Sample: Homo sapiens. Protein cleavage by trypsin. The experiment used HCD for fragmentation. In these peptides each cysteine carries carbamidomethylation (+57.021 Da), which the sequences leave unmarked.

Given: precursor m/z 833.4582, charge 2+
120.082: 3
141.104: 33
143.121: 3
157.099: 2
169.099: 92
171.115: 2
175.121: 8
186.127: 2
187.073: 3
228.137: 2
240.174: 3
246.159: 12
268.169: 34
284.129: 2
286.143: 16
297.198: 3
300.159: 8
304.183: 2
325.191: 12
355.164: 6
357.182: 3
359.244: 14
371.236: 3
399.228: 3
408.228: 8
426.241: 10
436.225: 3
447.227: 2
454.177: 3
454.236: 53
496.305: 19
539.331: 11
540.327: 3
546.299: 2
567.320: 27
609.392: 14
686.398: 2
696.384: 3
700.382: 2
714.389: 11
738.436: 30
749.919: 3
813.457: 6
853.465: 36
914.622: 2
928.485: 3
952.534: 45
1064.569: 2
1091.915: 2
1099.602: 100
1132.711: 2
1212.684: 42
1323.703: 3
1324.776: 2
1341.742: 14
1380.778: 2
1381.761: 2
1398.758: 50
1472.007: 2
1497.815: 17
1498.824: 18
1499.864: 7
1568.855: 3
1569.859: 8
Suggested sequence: PAVGEIFVDELHLAR
How sure: 0.99
Not ruled out: none
PTMs: none | Calculated mass: 1664.8886 Da | Bonds covered: 14 of 14 | Protein match: Netrin-G1 (NTNG1, Q9Y2I2) | Location: 269-283 | Protein's organism: Homo sapiens | Observed mass: 1664.902 Da
Fragment ions: y9 1099.602, b2 169.099, b5 454.236, y12 1398.758, y8 952.534, y10 1212.684, y7 853.465, b3 268.169, a2 141.104, y6 738.436, b6 567.320, y4 496.305, y13+i 1498.824, y13 1497.815, int(VGE) 286.143, y11 1341.742, y5 609.392, y3 359.244, y2 246.159, b4 325.191, b7 714.389, a5 426.241, int(GEI) 300.159, y1 175.121, b8 813.457, int(VGEI) 399.228, int(GE) 187.073, b5-H2O 436.225, b9 928.485, int(AVGE) 357.182, a3 240.174, int(AV-CO) 143.121, b7-H2O 696.384, a4 297.198, y14 1568.855, imm(F) 120.082, int(VG) 157.099, int(GEIF) 447.227, a7 686.398, int(AVG) 228.137, int(AV) 171.115